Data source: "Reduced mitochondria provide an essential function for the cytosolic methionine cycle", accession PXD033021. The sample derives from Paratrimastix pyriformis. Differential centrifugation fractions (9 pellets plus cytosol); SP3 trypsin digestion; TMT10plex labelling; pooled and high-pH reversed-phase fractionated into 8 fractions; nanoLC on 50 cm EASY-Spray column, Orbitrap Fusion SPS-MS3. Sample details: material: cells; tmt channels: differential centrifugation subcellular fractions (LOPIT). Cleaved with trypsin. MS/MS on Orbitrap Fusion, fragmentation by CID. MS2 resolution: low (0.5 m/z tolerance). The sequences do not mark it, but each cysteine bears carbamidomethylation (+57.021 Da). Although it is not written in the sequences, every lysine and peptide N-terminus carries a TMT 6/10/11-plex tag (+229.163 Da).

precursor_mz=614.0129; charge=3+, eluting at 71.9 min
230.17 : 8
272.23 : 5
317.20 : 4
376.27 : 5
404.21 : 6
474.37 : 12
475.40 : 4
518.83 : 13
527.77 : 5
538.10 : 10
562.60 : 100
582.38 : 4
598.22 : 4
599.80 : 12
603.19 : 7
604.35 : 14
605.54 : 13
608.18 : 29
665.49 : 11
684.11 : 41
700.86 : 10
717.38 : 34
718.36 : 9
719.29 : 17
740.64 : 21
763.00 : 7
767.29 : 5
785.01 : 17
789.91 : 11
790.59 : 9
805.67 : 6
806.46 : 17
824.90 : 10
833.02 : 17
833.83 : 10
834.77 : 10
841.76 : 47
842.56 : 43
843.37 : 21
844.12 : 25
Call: SSPTDKYELVSR
Confidence: 99%
Share of listed intensity explained: 47% | Bonds covered: 8 of 11 | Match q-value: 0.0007 | Protein match: Ion-transporting P-type ATPase (PAPYR_761, A0ABQ8UUE7) | Species: Paratrimastix pyriformis | Measured neutral mass: 1839.017 Da
Matched peaks:
230.17 : 8 <unassigned>
272.23 : 5 <unassigned>
317.20 : 4 <b1>
376.27 : 5 <a2>
404.21 : 6 <b2>
474.37 : 12 <y4>
475.40 : 4 <y4+i>
518.83 : 13 <unassigned>
527.77 : 5 <unassigned>
538.10 : 10 <b6²⁺>
562.60 : 100 <y7²⁺>
582.38 : 4 <unassigned>
598.22 : 4 <unassigned>
599.80 : 12 <unassigned>
603.19 : 7 <y5>
604.35 : 14 <unassigned>
605.54 : 13 <unassigned>
608.18 : 29 <prec-H2O³⁺>
665.49 : 11 <unassigned>
684.11 : 41 <b8²⁺>
700.86 : 10 <unassigned>
717.38 : 34 <b5>
718.36 : 9 <b5+i>
719.29 : 17 <y10²⁺>
740.64 : 21 <b9²⁺>
763.00 : 7 <unassigned>
767.29 : 5 <unassigned>
785.01 : 17 <unassigned>
789.91 : 11 <b10²⁺>
790.59 : 9 <unassigned>
805.67 : 6 <unassigned>
806.46 : 17 <unassigned>
824.90 : 10 <unassigned>
833.02 : 17 <unassigned>
833.83 : 10 <unassigned>
834.77 : 10 <unassigned>
841.76 : 47 <unassigned>
842.56 : 43 <unassigned>
843.37 : 21 <unassigned>
844.12 : 25 <unassigned>